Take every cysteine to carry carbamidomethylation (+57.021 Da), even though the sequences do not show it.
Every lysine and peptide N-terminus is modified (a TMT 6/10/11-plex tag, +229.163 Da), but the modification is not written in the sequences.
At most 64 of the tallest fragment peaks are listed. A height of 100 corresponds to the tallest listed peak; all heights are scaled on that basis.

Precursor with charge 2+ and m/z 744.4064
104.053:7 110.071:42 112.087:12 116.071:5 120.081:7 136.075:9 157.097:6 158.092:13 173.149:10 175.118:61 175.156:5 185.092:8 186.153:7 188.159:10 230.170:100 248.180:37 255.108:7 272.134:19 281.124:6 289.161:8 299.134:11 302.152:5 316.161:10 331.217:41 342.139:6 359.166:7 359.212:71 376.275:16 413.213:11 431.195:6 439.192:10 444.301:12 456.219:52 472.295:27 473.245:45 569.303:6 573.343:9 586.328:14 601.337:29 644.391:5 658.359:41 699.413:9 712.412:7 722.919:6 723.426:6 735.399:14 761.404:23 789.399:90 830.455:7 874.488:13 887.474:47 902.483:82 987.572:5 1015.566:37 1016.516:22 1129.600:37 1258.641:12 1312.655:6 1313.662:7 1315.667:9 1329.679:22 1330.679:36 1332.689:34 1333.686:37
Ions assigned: y1 +R at 175.118; y2 +N at 289.161; y4 +PS at 473.245; y5 +L at 586.328; y6 +L at 699.413; y7 +M at 830.455; y8 +G at 887.474; y9 +E at 1016.516; y10 +L at 1129.600; b1 +E at 359.212; b2 +L at 472.295; b3 +E at 601.337; b4 +G at 658.359; b5 +M at 789.399; b6 +L at 902.483; b7 +L at 1015.566; y1-NH3 at 158.092; y2-NH3 at 272.134; y3-NH3 at 359.166; y4-NH3 at 456.219; y5-NH3 at 569.303; a1 at 331.217; a2 at 444.301; a3 at 573.343; a5 at 761.404; a6 at 874.488; a7 at 987.572; precursor-H2O 2+ at 735.399; internal PS-CO at 157.097; internal PS at 185.092; internal PSN-H2O at 281.124; internal PSN at 299.134; internal GML at 302.152; internal LEGM at 431.195; M immonium at 104.053; R-NH3 immonium at 112.087; intact tag at 230.170
Suggested sequence: ELEGMLLPSNR, 0.99
Mods: only the fixed ones; Theoretical neutral mass: 1486.8017 Da; Error: -2.3 ppm; Explained intensity: 73%; Precursor neutral mass: 1486.798 Da; Order not fixed by the main ion series: P8-S9

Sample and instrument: Sample species: Mus musculus. Conditions of this sample: material: primary lung fibroblasts; tmt channels: control, hypoosmotic, hyperosmotic, low temperature, high temperature (duplicates) mixed in one run. Protease for the digest: trypsin. Acquisition: HCD on Q Exactive.